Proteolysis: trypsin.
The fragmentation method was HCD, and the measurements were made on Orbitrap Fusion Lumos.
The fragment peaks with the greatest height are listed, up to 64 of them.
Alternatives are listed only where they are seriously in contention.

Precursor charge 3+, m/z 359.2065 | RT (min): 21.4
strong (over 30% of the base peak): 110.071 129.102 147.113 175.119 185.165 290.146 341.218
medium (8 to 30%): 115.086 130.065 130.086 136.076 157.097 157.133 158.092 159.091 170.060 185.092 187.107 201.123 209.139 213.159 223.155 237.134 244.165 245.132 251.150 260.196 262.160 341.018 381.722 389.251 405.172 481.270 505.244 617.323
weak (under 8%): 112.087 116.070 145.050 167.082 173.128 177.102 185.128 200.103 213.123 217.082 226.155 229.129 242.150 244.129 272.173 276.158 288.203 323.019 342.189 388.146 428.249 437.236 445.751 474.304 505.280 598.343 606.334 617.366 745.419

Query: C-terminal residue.
Lysine (K)

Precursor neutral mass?
With 1.00728 as the proton mass, (m/z − 1.00728) × 3 = 1074.598 Da.

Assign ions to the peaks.
imm. H 110.071, y1-H2O 129.102, y3 341.218, y1 147.113, b2 237.134, a2 209.139, y2 244.165, y1-NH3 130.086, imm. W 159.091, b4 2+ 276.158, y4 428.249, y2-H2O 226.155

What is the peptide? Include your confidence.
HVKWPSPPK [99%]

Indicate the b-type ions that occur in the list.
b2 and b4.

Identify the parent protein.
Unconventional myosin-Id (MYO1D, O94832), residues 759 to 767.